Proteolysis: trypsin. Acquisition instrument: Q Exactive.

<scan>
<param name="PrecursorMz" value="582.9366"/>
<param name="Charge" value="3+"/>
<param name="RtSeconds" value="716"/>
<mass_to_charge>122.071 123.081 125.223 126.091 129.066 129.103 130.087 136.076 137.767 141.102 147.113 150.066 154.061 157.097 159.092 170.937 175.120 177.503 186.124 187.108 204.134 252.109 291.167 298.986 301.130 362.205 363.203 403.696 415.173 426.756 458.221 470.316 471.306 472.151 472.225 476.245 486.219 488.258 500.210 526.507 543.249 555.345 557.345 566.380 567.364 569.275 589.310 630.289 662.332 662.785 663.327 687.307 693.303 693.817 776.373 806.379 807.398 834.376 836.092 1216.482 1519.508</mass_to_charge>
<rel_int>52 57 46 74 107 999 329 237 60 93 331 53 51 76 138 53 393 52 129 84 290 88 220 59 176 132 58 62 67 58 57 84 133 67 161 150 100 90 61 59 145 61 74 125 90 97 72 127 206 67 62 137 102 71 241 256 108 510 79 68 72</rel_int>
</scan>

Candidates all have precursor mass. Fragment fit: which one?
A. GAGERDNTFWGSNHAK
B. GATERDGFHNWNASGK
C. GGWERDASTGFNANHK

Answer: B (GATERDGFHNWNASGK). Match counts for b and y ions: 2 for A, 14 for B and 2 for C.

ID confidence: very strong
Labelled peaks: 129.066 b2; 129.103 y1-H2O; 130.087 y1-NH3; 147.113 y1; 159.092 W immonium; 186.124 y2-H2O; 187.108 y2-NH3; 204.134 y2; 252.109 int HN; 291.167 y3; 301.130 int NW; 362.205 y4; 415.173 int NWN; 476.245 y5; 486.219 b9^2; 543.249 b10^2; 630.289 b6; 662.332 y6; 687.307 b7; 693.303 b12^2; 776.373 y7; 806.379 a8; 834.376 b8